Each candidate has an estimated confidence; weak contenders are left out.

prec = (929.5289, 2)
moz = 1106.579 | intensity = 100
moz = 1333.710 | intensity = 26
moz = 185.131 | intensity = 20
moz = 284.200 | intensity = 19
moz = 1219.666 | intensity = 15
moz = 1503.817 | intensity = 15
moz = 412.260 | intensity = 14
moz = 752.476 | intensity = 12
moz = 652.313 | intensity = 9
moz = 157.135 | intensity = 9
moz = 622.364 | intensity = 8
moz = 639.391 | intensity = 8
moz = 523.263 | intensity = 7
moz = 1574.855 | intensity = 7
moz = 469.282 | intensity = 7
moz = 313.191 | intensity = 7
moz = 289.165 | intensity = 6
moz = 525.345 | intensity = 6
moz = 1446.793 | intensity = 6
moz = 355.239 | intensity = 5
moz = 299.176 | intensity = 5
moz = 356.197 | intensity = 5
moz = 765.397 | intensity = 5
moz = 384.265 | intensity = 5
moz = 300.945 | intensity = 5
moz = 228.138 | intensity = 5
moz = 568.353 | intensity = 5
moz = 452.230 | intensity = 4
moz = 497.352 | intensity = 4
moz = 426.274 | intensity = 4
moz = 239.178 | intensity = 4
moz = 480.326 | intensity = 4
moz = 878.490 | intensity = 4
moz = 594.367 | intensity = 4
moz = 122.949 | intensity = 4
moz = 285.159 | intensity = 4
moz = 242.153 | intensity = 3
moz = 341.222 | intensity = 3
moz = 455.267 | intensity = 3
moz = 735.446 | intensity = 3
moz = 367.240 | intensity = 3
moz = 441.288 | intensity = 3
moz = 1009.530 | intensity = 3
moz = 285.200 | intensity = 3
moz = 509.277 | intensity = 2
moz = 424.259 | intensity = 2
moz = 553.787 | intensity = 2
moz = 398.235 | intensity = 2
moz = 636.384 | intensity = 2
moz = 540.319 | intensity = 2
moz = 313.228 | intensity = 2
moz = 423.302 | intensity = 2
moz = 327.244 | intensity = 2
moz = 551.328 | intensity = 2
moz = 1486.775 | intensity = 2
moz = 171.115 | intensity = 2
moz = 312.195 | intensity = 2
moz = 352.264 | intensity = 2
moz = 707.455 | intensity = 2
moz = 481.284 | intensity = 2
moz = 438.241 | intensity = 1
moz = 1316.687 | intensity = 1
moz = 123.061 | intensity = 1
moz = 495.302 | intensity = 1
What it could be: {"AIVAGLNLPMLIEAYGGR": "99%"}
Modifications: none; Chemical formula: C84H140N22O23S; Monoisotopic mass: 1857.0182 Da; Matched intensity: 79%; Bonds covered: 14 of 17; Residues the ladder does not order: A1-I2, G16-R18
What each peak is:
mz,ion
157.14,a2
171.12,int VA
185.13,b2
228.14,int LN
242.15,int AGL
284.20,b3
285.16,int GLN
289.17,y3
327.24,a4
341.22,int LNL
355.24,b4
356.20,int AGLN
384.27,a5
412.26,b5
452.23,y4
497.35,a6
523.26,y5
525.35,b6
622.36,b7-NH3
639.39,b7
652.31,y6
735.45,b8-NH3
752.48,b8
765.40,y7
878.49,y8
1009.53,y9
1106.58,y10
1219.67,y11
1316.69,y12-NH3
1333.71,y12
1446.79,y13
1503.82,y14
1574.86,y15

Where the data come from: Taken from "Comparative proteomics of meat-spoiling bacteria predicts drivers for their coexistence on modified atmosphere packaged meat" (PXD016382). Sample details: material: bacterial cells; medium: meat simulation medium; time: exponential growth phase. Protein digestion was performed with trypsin. Acquisition details: instrument Q Exactive HF-X, fragmentation HCD.